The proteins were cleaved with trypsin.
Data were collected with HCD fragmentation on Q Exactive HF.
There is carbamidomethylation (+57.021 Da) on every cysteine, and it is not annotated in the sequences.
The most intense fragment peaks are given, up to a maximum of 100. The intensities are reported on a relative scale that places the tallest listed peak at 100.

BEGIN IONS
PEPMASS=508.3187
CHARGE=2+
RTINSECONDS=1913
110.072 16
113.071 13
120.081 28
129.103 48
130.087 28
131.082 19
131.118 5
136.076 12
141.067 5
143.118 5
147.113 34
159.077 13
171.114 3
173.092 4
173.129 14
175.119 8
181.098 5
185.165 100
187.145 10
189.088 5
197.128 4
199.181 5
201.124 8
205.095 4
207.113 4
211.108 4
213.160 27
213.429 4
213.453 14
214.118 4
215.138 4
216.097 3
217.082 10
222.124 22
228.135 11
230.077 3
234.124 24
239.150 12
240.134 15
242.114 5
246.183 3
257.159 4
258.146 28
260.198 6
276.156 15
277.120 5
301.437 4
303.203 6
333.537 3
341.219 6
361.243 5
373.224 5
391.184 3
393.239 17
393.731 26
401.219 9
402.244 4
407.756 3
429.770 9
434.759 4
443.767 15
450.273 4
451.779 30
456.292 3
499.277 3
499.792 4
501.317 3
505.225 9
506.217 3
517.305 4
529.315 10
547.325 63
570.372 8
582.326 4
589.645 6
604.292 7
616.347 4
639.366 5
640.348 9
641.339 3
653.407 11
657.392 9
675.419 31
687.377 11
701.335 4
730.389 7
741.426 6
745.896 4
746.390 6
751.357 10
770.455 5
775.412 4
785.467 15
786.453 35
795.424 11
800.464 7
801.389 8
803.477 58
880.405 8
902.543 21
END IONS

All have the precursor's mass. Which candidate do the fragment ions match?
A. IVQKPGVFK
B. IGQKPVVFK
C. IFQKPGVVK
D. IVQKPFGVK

Candidate D. Matching the b and y ions to the spectrum gives 10 for A, 4 for B, 6 for C and 13 for D.

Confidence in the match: 99%
Interpreted peaks: y1+ = 147.11; y2+ = 246.18; y3+ = 303.20; y4+ = 450.27; y5+ = 547.33; y6+ = 675.42; y7+ = 803.48; y7++ = 402.24; y8+ = 902.54; y8++ = 451.78; b2+ = 213.16; b3+ = 341.22; b7+ = 770.46; y1-H2O+ = 129.10; y1-NH3+ = 130.09; y7-NH3+ = 786.45; y7-NH3++ = 393.73; a2+ = 185.17; internal FG = 205.10; internal VQ = 228.14; internal QK = 257.16; internal KPF = 373.22; internal PFGV = 401.22; imm F = 120.08